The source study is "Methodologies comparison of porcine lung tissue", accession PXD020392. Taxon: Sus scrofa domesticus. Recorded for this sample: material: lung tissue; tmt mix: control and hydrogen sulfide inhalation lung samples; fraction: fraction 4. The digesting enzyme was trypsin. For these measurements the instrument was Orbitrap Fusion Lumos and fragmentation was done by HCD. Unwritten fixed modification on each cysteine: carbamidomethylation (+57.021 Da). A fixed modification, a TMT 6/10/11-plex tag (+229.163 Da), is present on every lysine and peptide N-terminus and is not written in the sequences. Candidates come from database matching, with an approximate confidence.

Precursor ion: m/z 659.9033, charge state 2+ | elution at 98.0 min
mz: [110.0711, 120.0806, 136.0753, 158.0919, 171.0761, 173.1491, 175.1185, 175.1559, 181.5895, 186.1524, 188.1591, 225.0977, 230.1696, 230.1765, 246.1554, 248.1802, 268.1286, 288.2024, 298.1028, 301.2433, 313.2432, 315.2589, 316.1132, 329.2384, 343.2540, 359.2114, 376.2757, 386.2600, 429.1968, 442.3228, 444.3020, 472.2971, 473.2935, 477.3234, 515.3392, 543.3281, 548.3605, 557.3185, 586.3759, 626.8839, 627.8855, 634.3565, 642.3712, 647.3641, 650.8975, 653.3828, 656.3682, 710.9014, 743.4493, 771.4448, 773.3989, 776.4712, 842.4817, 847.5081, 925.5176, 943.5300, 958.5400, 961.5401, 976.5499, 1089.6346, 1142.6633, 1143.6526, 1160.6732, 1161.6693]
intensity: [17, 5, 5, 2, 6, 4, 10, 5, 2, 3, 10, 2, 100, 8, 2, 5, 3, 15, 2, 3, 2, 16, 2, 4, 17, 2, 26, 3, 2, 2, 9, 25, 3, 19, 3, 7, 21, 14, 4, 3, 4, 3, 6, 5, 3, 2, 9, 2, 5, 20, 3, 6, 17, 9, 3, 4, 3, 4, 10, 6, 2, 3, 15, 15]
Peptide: LEADIATK - confident
Modified residues: only the fixed ones
Theoretical neutral mass: 1317.7910 Da
Measured neutral mass: 1317.792 Da
Order not shown by the fragments: D4-I5
Peak identities: [(230.1696, "whole tag"), (298.1028, "EAD-H2O internal"), (315.2589, "a1"), (316.1132, "EAD internal"), (343.2540, "b1"), (376.2757, "y1"), (429.1968, "EADI internal"), (444.3020, "a2"), (472.2971, "b2"), (477.3234, "y2"), (515.3392, "a3"), (543.3281, "b3"), (548.3605, "y3"), (650.8975, "parent-H2O^2"), (743.4493, "a5"), (771.4448, "b5"), (776.4712, "y5"), (842.4817, "b6"), (847.5081, "y6"), (925.5176, "b7-H2O"), (943.5300, "b7"), (958.5400, "y7-H2O"), (976.5499, "y7")]